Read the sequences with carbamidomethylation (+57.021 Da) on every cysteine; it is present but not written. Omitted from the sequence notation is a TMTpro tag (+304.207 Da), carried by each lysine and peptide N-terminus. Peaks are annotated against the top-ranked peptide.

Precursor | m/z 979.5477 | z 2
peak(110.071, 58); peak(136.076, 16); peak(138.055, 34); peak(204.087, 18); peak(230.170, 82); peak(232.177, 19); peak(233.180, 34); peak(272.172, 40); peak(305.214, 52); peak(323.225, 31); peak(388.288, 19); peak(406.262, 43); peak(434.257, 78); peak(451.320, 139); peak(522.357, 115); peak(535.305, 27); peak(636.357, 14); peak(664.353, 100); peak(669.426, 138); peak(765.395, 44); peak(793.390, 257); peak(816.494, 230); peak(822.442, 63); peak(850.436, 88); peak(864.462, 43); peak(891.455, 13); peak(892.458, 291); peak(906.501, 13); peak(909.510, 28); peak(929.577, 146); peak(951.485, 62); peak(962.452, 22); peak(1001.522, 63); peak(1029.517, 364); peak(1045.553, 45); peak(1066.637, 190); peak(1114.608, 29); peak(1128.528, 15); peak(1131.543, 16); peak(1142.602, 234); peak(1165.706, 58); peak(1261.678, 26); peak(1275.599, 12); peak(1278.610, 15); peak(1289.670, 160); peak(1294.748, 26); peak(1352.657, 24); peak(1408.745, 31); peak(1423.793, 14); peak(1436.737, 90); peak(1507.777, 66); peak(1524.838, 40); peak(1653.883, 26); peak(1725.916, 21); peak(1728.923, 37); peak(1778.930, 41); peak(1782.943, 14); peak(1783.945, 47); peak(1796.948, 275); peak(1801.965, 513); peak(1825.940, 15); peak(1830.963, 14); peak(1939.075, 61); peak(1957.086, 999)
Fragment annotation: 110.071 is immonium H | 305.214 is whole tag | 406.262 is a1 | 434.257 is b1 | 451.320 is y1 | 522.357 is y2 | 535.305 is b2 | 636.357 is a3 | 664.353 is b3 | 669.426 is y3 | 765.395 is a4 | 793.390 is b4 | 816.494 is y4 | 864.462 is a5 | 892.458 is b5 | 929.577 is y5 | 1001.522 is a6 | 1029.517 is b6 | 1066.637 is y6 | 1114.608 is a7 | 1142.602 is b7 | 1165.706 is y7 | 1261.678 is a8 | 1289.670 is b8 | 1294.748 is y8 | 1408.745 is a9 | 1423.793 is y9 | 1436.737 is b9 | 1507.777 is b10 | 1524.838 is y10
Sequence: ETEEVHLFFAK
Confidence: 0.99
Mods: only the fixed ones
Chemical formula: C79[13C]14H142N16[15N]4O25
Theoretical neutral mass: 1957.0806 Da
Precursor error: +0.1 ppm
Protein match: Rho guanine nucleotide exchange factor 9 (Arhgef9, Q9QX73)
Protein positions: 405-415
Precursor neutral mass: 1957.081 Da
Stretches of unproven order: none

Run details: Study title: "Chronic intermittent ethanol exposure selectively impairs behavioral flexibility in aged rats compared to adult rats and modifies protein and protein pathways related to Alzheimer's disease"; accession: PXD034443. In terms of species, the sample is from Rattus norvegicus. Conditions of this sample: material: hippocampus; time: young adult (8 weeks old at start); tmt mix: ethanol gavage and water gavage rats; fraction: 1. Digestion of the proteins employed trypsin. Recorded on Q Exactive HF.